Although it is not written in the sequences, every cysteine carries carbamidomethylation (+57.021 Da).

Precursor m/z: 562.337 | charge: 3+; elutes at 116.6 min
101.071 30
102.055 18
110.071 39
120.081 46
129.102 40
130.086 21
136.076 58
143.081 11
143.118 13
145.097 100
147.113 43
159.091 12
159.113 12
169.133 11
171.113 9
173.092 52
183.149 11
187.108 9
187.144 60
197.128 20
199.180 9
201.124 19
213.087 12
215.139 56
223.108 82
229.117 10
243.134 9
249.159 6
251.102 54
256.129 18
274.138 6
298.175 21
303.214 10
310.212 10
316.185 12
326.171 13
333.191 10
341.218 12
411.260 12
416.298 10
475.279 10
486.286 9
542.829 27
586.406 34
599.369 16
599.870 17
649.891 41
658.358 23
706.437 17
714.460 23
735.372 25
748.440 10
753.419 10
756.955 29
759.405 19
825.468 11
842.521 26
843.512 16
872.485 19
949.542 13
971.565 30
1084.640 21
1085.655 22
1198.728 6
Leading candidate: TATLTLLEQQGLIRK
Probability correct: 0.99
Modifications: none; Chemical formula: C74H133N21O23; Explained intensity: 47%; Protein: Phosphoenolpyruvate carboxykinase [GTP], mitochondrial (PCK2, Q16822); Protein positions: 71-85; Organism: Homo sapiens; Precursor neutral mass: 1683.989 Da
Marked peaks:
101.071 30 Q immonium
102.055 18 E immonium
110.071 39 ?
120.081 46 ?
129.102 40 y1-H2O
130.086 21 y1-NH3
136.076 58 ?
143.081 11 ?
143.118 13 ?
145.097 100 a2
147.113 43 y1
159.091 12 ?
159.113 12 ?
169.133 11 ?
171.113 9 ?
173.092 52 b2
183.149 11 ?
187.108 9 ?
187.144 60 ?
197.128 20 ?
199.180 9 ?
201.124 19 ?
213.087 12 ?
215.139 56 ?
223.108 82 ?
229.117 10 ?
243.134 9 ?
249.159 6 ?
251.102 54 ?
256.129 18 b3-H2O
274.138 6 b3
298.175 21 internal TLT-H2O
303.214 10 y2
310.212 10 ?
316.185 12 internal TLT
326.171 13 ?
333.191 10 ?
341.218 12 ?
411.260 12 ?
416.298 10 y3
475.279 10 ?
486.286 9 y8++
542.829 27 y9++
586.406 34 y5
599.369 16 y10++
599.870 17 y10++ isotope
649.891 41 y11++
658.358 23 ?
706.437 17 y12++
714.460 23 y6
735.372 25 ?
748.440 10 y13-NH3++
753.419 10 ?
756.955 29 y13++
759.405 19 ?
825.468 11 b8-H2O
842.521 26 y7
843.512 16 ?
872.485 19 ?
949.542 13 ?
971.565 30 y8
1084.640 21 y9
1085.655 22 ?
1198.728 6 ?

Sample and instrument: The sample is from Homo sapiens. Recorded for this sample: method: Q Exactive, LC-MS/MS. Frag. method: HCD.